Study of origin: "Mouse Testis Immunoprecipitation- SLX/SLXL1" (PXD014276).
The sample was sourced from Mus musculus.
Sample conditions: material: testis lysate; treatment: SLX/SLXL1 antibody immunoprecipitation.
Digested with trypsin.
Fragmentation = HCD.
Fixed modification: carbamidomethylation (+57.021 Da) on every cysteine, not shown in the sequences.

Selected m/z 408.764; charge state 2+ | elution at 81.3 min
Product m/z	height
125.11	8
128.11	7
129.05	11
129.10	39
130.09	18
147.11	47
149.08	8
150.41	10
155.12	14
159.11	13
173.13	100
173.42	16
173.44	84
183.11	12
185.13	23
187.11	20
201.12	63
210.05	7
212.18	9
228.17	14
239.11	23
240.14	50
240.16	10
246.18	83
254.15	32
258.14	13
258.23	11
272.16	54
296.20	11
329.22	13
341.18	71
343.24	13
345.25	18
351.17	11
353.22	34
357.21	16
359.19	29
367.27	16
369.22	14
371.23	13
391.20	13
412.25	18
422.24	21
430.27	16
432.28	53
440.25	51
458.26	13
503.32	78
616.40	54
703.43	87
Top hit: LSLASVVK (confidence 99%)
Modified residues: none | Formula: C37H69N9O11 | Theoretical neutral mass: 815.5117 Da | Cleavages seen: 7 of 7 | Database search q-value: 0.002 | Protein: Fibronectin type III domain-containing protein 8 (Fndc8, Q9D2H8) | Protein's organism: Mus musculus
Fragment annotation:
y1: 147.11
y2: 246.18
y3: 345.25
y4: 432.28
y5: 503.32
y6: 616.40
y7: 703.43
b2: 201.12
y1-H2O: 129.10
y1-NH3: 130.09
y2-H2O: 228.17
b2-H2O: 183.11
b3-H2O: 296.20
a2: 173.13
int SV-CO: 159.11
int LA: 185.13
int SV: 187.11
int ASV-H2O: 240.14
int SLA-H2O: 254.15
int ASV: 258.14
int SLA: 272.16
int ASVV: 357.21
int SLAS: 359.19
int LASV: 371.23